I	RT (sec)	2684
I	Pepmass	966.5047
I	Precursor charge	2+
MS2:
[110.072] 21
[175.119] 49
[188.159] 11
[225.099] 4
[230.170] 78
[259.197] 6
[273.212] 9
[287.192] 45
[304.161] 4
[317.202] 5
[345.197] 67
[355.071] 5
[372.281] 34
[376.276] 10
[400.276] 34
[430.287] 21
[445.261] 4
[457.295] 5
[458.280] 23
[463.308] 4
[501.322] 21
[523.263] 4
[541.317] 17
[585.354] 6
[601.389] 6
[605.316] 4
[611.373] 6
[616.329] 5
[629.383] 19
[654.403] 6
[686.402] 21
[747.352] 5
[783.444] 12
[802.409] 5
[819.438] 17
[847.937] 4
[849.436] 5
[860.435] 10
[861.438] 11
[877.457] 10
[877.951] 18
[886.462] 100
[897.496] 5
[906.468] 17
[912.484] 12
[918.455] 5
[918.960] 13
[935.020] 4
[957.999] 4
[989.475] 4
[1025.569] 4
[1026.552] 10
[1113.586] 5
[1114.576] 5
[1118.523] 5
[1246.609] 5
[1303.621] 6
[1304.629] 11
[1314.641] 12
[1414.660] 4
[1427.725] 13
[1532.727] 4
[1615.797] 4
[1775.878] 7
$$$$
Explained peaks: [(175.119, "y1 +R"), (304.161, "y2 +E"), (819.438, "y7"), (906.468, "y8 +S"), (1246.609, "y11 +PNE"), (1303.621, "y12 +G"), (1532.727, "y14 +TQ"), (287.192, "b1 +(tmt)-G"), (400.276, "b2 +I"), (501.322, "b3 +T"), (629.383, "b4 +Q"), (686.402, "b5 +G"), (783.444, "b6 +P"), (897.496, "b7 +N"), (1026.552, "b8 +E"), (1113.586, "b9 +S"), (802.409, "y7-NH3"), (1414.660, "y13-NH3"), (611.373, "b4-H2O"), (259.197, "a1"), (372.281, "a2"), (601.389, "a4"), (957.999, "prec-NH3^2"), (230.170, "whole tag")]
Proposed sequence: (tmt)-GITQGPNESPSAFLER, 99%
Modified residues: a TMT 6/10/11-plex tag on the N-terminus
Calculated mass: 1930.9951 Da
Cleavages seen: 11 of 15
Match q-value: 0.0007
Order not shown by the fragments: P10-L14

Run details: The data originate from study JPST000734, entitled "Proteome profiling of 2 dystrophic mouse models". Sample origin: Mus musculus. Sample conditions: strain: C57BL/6 background; material: tibialis anterior muscle; health: mixed: healthy and Duchenne muscular dystrophy models; multiplexed genotypes: wild type, mdx, mdx52 (3 mice each); fraction: IEF fraction 55. The protease here was trypsin. The mass spectrometer used was Q Exactive, with HCD as the fragmentation method.